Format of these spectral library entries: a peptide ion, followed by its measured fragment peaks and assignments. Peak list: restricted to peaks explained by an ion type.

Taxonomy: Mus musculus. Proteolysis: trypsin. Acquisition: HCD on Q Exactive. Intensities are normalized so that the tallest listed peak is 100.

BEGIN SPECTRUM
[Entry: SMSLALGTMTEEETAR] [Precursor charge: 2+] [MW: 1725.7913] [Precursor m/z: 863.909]
m/z | Intensität | Zuordnung
--- | --- | ---
175.120 | 21.4 | y1
191.085 | 12.8 | a2
201.123 | 15.6 | SL internal
219.080 | 12.0 | b2
242.150 | 16.2 | ALG internal
254.151 | 11.1 | SLA-H2O internal
272.160 | 12.1 | SLA internal
288.100 | 27.1 | b3-H2O
306.111 | 17.7 | b3
401.186 | 22.9 | b4-H2O
472.216 | 14.2 | b5-H2O
490.235 | 13.5 | b5
835.376 | 20.5 | y7
1067.474 | 24.1 | y9
1124.488 | 100.0 | y10
1237.567 | 47.4 | y11
1308.608 | 21.4 | y12
END SPECTRUM
Posterior probability: 99%

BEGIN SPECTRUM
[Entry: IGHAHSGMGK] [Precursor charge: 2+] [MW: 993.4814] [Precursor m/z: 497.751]
m/z | Intensität | Zuordnung
--- | --- | ---
84.081 | 49.2 | imm(K-NH3)
86.097 | 65.9 | imm(L/I)
101.108 | 7.1 | imm(K)
110.072 | 100.0 | imm(H)
129.103 | 57.3 | y1-H2O
130.087 | 20.9 | y1-NH3
147.113 | 42.2 | y1
171.113 | 9.4 | b2
186.124 | 16.2 | y2-H2O
195.088 | 21.5 | GH internal
204.134 | 48.1 | y2
209.104 | 22.1 | HA internal
266.125 | 9.5 | GHA internal
308.172 | 52.7 | b3
351.216 | 9.6 | a4
379.210 | 12.1 | b4
392.198 | 11.7 | y4
403.690 | 10.4 | y8-H2O(2+)
412.696 | 77.7 | y8(2+)
441.206 | 57.5 | y9(2+)
479.225 | 25.4 | y5
488.743 | 13.6 | prec-H2O(2+)
489.246 | 15.8 | prec-H2O(2+) M+1
516.273 | 7.0 | b5
598.277 | 6.5 | y6-H2O
616.288 | 36.5 | y6
687.325 | 38.1 | y7
791.364 | 6.5 | b8
881.404 | 13.2 | y9
END SPECTRUM
Posterior probability: 99%

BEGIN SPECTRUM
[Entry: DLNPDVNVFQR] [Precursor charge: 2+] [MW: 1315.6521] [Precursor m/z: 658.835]
m/z | Intensität | Zuordnung
--- | --- | ---
175.119 | 13.9 | y1
185.092 | 4.3 | PD-CO internal
201.123 | 100.0 | a2
212.104 | 5.1 | NP internal
213.087 | 13.9 | PD internal
228.135 | 3.7 | LN internal
229.118 | 46.4 | b2
303.178 | 6.9 | y2
312.155 | 4.7 | PDV internal
343.161 | 12.0 | b3
426.198 | 4.7 | NPDV internal
450.246 | 17.7 | y3
487.756 | 31.3 | y8(2+)
525.269 | 3.5 | PDVNV internal
536.268 | 4.4 | y9-NH3(2+)
544.779 | 4.1 | y9(2+)
549.315 | 6.8 | y4
663.358 | 24.4 | y5
762.426 | 27.2 | y6
877.453 | 13.5 | y7
957.476 | 3.3 | y8-NH3
974.505 | 81.8 | y8
1088.550 | 9.8 | y9
END SPECTRUM
Posterior probability: 99%

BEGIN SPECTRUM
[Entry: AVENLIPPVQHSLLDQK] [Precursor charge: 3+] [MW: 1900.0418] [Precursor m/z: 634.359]
m/z | Intensität | Zuordnung
--- | --- | ---
143.118 | 32.7 | a2
147.113 | 4.9 | y1
171.113 | 21.2 | b2
200.140 | 5.3 | NL-CO internal
201.124 | 5.2 | SL internal
226.084 | 6.2 | EN-H2O internal
228.135 | 10.3 | NL internal
229.119 | 4.9 | VE internal
244.093 | 16.1 | EN internal
257.162 | 6.8 | y2-H2O
258.145 | 13.8 | y2-NH3
275.172 | 15.6 | y2
300.155 | 4.6 | b3
339.167 | 9.4 | ENL-H2O internal
341.219 | 4.1 | NLI internal
357.177 | 18.6 | ENL internal
414.200 | 5.8 | b4
510.256 | 4.1 | b5-NH3
527.284 | 10.6 | b5
582.823 | 10.1 | y10(2+)
623.346 | 6.0 | b6-NH3
631.350 | 100.0 | y11(2+)
687.891 | 6.6 | y12(2+)
1164.643 | 9.4 | y10
1261.693 | 25.2 | y11
END SPECTRUM
Posterior probability: 99%

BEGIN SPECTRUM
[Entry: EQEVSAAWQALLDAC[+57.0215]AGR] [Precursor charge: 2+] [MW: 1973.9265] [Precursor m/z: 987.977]
m/z | Intensität | Zuordnung
--- | --- | ---
175.119 | 14.6 | y1
240.098 | 46.2 | b2-H2O
258.109 | 31.0 | b2
369.141 | 55.1 | b3-H2O
534.244 | 28.0 | y5
649.267 | 24.2 | y6
762.351 | 34.4 | y7
946.484 | 39.9 | y9
1074.537 | 43.9 | y10
1260.630 | 100.0 | y11
1331.644 | 72.1 | y12
1402.689 | 38.8 | y13
1489.718 | 56.8 | y14
END SPECTRUM
Posterior probability: 99%